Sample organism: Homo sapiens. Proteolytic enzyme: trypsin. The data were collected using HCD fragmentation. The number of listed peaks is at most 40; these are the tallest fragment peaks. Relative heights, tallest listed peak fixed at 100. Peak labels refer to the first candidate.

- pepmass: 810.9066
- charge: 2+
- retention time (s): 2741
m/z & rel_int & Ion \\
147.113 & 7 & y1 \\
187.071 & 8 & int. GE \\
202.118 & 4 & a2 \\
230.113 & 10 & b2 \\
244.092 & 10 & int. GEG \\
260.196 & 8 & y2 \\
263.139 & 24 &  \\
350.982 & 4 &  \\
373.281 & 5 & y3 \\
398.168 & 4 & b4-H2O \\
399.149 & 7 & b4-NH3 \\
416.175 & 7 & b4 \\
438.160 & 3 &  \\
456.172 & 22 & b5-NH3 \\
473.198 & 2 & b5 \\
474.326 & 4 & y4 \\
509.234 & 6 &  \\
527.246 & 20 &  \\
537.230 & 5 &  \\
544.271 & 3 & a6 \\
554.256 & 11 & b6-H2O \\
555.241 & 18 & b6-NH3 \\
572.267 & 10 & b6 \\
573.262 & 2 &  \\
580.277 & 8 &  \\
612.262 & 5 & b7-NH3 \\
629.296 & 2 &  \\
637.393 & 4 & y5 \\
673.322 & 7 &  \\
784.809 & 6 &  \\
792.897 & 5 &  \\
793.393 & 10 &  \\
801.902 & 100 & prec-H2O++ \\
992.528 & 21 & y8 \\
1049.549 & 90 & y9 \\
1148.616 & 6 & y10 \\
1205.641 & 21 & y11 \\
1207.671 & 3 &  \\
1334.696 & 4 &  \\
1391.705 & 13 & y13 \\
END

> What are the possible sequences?
QTGEGVGPQ(deam)EYTLLK (99%)

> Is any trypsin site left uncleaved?
Zero.

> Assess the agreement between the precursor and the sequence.
Against the calculated m/z of 810.9094, the error is -3.5 ppm.

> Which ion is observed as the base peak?
mz=801.902; ion=prec-H2O++; description=the whole peptide after loss of water